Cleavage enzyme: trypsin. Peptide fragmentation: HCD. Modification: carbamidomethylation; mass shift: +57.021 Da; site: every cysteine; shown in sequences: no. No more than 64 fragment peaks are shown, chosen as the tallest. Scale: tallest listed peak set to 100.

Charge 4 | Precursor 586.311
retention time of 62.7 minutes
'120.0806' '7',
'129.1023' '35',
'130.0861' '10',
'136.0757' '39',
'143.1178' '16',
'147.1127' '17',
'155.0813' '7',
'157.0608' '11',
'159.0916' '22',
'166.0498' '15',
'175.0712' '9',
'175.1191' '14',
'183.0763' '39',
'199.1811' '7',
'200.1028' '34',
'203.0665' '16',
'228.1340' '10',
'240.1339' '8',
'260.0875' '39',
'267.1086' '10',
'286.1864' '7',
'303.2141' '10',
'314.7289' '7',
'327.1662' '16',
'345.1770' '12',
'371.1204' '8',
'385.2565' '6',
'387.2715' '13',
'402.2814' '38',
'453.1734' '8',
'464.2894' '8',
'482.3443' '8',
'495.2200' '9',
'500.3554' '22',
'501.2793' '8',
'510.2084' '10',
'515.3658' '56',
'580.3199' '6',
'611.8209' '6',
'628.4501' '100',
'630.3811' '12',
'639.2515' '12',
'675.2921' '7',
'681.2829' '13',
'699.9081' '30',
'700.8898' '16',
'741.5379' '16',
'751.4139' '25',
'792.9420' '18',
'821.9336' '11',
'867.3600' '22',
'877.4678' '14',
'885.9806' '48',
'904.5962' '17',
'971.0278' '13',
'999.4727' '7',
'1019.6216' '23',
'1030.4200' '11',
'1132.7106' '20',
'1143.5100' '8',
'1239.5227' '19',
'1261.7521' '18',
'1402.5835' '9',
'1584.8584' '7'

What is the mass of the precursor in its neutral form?
Neutral mass = 4 × (m/z − 1.00728) = 2341.215 Da.

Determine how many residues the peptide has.
The peptide has 20 residues.

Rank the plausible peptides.
AQSDGIWGEHEIDYILLVRK
Reliability: 99%
Lower-ranked matches: none in contention

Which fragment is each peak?
129.10: y1-H2O | 130.09: y1-NH3 | 136.08: Y immonium | 147.11: y1 | 159.09: W immonium | 175.07: int(SD-CO) | 183.08: b2-NH3 | 200.10: b2 | 203.07: int(SD) | 260.09: int(SDG) | 267.11: int(EH) | 286.19: y2-NH3 | 303.21: y2 | 314.73: y5^2+ | 385.26: y3-NH3 | 402.28: y3 | 453.17: int(GEHE) | 482.34: int(LLVR) | 495.22: int(HEID) | 510.21: int(WGEH) | 515.37: y4 | 628.45: y5 | 699.91: y11^2+ | 741.54: y6 | 792.94: y13^2+ | 877.47: y14-NH3^2+ | 885.98: y14^2+ | 904.60: y7 | 971.03: y16^2+ | 1019.62: y8 | 1132.71: y9 | 1261.75: y10 | 1584.86: y13

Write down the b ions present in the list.
b2.

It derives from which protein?
Isopentenyl-diphosphate Delta-isomerase 1 (IDI1, Q13907), residues 138 to 157.

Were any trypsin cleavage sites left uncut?
Number missed: 1, directly after R19.

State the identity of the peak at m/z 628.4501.
m/z 628.4501: y5, the last 5 residues (LLVRK), charge 1+.